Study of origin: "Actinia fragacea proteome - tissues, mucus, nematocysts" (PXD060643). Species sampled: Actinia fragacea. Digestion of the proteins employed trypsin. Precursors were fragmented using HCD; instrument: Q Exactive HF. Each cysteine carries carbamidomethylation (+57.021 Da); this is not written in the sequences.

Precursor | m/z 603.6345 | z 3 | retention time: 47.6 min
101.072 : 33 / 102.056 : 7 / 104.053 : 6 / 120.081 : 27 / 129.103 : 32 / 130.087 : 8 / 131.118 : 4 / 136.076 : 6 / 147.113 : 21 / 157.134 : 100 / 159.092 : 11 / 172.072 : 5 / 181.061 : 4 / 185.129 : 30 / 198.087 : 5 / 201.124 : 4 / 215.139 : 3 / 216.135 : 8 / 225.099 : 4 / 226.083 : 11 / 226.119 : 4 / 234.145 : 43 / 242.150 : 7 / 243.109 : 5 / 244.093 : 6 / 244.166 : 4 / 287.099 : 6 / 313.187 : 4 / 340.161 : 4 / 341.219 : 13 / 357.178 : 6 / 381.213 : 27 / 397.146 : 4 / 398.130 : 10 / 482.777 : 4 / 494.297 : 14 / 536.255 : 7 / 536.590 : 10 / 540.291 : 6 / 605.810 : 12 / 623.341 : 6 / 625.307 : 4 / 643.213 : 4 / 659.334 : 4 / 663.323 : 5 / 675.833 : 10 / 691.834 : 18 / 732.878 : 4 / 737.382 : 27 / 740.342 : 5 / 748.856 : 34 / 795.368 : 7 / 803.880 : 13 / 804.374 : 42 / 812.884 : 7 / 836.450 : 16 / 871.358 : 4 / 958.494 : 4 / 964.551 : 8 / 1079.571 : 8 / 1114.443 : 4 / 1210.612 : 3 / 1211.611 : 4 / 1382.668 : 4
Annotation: 147.113 = y_1; 234.145 = y_2; 381.213 = y_3; 494.297 = y_4; 623.341 = y_5; 737.382 = y_6; 836.450 = y_7; 964.551 = y_8; 482.777 = y_8²⁺; 1079.571 = y_9; 540.291 = y_9²⁺; 1210.612 = y_10; 605.810 = y_10²⁺; 663.323 = y_11²⁺; 1382.668 = y_12; 691.834 = y_12²⁺; 748.856 = y_13²⁺; 812.884 = y_14²⁺; 185.129 = b_2; 313.187 = b_3; 129.103 = y_1-H2O; 130.087 = y_1-NH3; 216.135 = y_2-H2O; 740.342 = y_13-NH3²⁺; 803.880 = y_14-H2O²⁺; 804.374 = y_14-NH3²⁺; 157.134 = a_2; 172.072 = NG internal; 226.083 = NE-H2O internal; 242.150 = LQ internal; 243.109 = QN internal; 244.093 = NE internal; 287.099 = NGD internal; 357.178 = NEL internal; 101.072 = imm Q; 102.056 = imm E; 104.053 = imm M; 120.081 = imm F; 1211.611 = y_10+i
Likeliest peptide: ALQNGDMDKVNELFSK (very strong, 99%)
PTMs: none | Chemical formula: C77H125N21O27S | Calculated mass: 1807.8774 Da | Error: +2.3 ppm | Explained intensity: 82% | Neutral mass: 1807.882 Da | Peptide ends: one end was not made by the enzyme | Stretches of unproven order: A1-L2